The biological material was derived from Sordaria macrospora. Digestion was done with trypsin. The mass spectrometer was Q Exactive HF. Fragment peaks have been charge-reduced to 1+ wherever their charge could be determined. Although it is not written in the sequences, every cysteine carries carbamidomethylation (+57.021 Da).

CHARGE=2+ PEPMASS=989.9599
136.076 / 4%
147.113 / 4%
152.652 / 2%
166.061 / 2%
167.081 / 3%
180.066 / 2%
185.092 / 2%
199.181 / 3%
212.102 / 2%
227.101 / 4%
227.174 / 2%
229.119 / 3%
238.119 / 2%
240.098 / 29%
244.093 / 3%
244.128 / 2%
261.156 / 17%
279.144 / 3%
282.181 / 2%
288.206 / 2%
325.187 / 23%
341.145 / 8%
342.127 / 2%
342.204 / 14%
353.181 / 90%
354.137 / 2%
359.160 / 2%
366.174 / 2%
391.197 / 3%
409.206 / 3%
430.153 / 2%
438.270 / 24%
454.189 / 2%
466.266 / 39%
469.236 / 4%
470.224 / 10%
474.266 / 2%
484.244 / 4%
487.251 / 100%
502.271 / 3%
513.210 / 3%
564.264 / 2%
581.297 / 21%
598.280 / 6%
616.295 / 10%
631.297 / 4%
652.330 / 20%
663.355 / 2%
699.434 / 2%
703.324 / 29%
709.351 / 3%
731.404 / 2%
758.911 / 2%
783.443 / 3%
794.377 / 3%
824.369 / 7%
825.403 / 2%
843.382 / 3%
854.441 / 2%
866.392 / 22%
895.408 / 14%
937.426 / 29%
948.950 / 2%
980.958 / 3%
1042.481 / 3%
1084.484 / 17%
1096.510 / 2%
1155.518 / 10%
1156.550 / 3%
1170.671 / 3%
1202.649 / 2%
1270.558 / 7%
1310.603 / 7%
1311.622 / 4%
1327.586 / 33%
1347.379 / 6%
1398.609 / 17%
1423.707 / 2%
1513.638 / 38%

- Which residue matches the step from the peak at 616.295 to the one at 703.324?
  The peaks are 87.029 apart, matching serine (S) with residue mass 87.032.

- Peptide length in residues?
  18 amino acid residues.

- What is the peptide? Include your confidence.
  1. (pyro)-QQLIDAGDAFAYSEPENK	90%

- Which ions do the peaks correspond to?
  487.251 is y4; 353.181 is b3; 466.266 is b4; 1513.638 is y14; 1327.586 is y12; 937.426 is y8; 240.098 is b2; 703.324 is y6; 438.270 is a4; 325.187 is a3; 866.392 is y7; 581.297 is b5; 652.330 is b6; 1084.484 is y9; 261.156 is y2; 1398.609 is y13; 342.204 is internal-LID; 895.408 is b9; 470.224 is y4-NH3; 616.295 is y5; 341.145 is internal-PEN; 824.369 is b8; 1270.558 is y11; 598.280 is y5-H2O; 227.101 is internal-EP; 147.113 is y1; 136.076 is imm(Y); 469.236 is y4-H2O; 980.958 is p-H2O++; 199.181 is internal-LI-CO; 1042.481 is b10; 709.351 is b7; 244.093 is internal-EN; 229.119 is internal-ID; 227.174 is internal-LI; 212.102 is a2; 244.128 is y2-NH3; 564.264 is b5-NH3

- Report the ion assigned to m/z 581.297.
  m/z 581.297 corresponds to b5, i.e. the first 5 residues (QQLID), charge 1+.